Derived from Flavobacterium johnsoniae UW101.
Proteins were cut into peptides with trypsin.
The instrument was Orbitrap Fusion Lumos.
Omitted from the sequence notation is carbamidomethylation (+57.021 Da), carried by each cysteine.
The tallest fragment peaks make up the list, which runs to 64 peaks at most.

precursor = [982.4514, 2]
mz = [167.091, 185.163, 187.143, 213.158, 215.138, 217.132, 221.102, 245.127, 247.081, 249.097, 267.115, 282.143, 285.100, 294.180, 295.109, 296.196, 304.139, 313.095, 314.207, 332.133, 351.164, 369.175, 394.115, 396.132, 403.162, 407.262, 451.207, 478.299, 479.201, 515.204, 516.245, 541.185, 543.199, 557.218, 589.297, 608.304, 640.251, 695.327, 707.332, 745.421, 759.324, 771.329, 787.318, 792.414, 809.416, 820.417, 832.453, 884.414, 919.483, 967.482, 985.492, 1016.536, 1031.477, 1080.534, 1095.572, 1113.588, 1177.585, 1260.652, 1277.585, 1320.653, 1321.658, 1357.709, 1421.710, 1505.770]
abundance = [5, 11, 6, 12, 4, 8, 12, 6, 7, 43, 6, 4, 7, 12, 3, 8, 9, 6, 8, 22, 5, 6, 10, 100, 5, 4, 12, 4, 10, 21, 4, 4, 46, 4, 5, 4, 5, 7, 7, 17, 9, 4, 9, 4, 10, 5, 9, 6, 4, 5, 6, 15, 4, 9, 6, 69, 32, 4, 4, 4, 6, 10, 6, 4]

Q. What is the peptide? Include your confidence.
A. [Gln->pyro-Glu]-QHM[Oxidation]FPFPPSSPSM[Oxidation]ALFK [almost certain, 99%]

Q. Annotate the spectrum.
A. int(FP-CO) = 217.132, a(2) = 221.102, int(FP) = 245.127, b(2) = 249.097, int(M[Oxidation]F-CO) = 267.115, int(PPS) = 282.143, int(HM[Oxidation]) = 285.100, y(2) = 294.180, int(M[Oxidation]F) = 295.109, b(3)-CH4SO = 332.133, int(PPSS) = 369.175, b(3) = 396.132, int(PSM[Oxidation]A) = 403.162, y(3) = 407.262, y(4) = 478.299, b(4)-CH4SO = 479.201, a(4) = 515.204, int(PSM[Oxidation]AL) = 516.245, b(4) = 543.199, y(11)^2 = 589.297, y(5)-NH3 = 608.304, b(5) = 640.251, y(7)-CH4SO = 745.421, a(6) = 759.324, b(6) = 787.318, y(7) = 809.416, y(8)-CH4SO = 832.453, y(9)-CH4SO = 919.483, y(10)-CH4SO = 1016.536, y(10) = 1080.534, y(11)-CH4SO = 1113.588, y(11) = 1177.585, y(12)-CH4SO = 1260.652, y(13)-CH4SO = 1357.709, y(13) = 1421.710

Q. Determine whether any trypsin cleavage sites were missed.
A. None were missed.